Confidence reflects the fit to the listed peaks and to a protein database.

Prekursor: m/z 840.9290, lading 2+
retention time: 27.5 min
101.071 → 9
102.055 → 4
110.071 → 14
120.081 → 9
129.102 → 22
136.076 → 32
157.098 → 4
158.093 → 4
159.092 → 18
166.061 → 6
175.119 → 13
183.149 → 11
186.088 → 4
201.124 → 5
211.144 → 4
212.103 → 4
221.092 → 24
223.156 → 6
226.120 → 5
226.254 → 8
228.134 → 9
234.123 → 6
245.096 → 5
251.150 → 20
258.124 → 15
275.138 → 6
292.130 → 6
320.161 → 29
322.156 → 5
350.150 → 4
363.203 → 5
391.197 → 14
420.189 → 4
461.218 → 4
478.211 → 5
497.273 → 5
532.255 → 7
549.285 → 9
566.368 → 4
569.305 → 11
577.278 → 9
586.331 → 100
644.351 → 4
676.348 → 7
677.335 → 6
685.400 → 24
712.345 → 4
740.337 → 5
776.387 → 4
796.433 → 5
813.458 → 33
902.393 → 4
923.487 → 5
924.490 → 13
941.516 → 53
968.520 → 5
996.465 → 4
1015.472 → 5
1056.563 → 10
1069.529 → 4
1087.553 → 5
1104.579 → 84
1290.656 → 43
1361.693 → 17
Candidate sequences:
  YAVGWYQQVPGSGLR [70%]
  YAGVWYQQVPGSGLR [25%]
The order of two neighbouring residues is in doubt.
Measured neutral mass: 1679.843 Da
Assigned peaks, taking the likeliest candidate:
175.119 y_1
586.331 y_6
685.400 y_7
813.458 y_8
941.516 y_9
1104.579 y_10
1290.656 y_11
391.197 b_4
577.278 b_5
740.337 b_6
996.465 b_8
158.093 y_1-NH3
569.305 y_6-NH3
796.433 y_8-NH3
924.490 y_9-NH3
1087.553 y_10-NH3
363.203 a_4
549.285 a_5
712.345 a_6
129.102 internal VG-CO
157.098 internal VG
228.134 internal QV
292.130 internal YQ
322.156 internal WY-CO
350.150 internal WY
420.189 internal YQQ
478.211 internal WYQ
101.071 immonium Q
136.076 immonium Y
159.092 immonium W

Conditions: Digestion was done with trypsin. Acquisition was done on Orbitrap Exploris 480.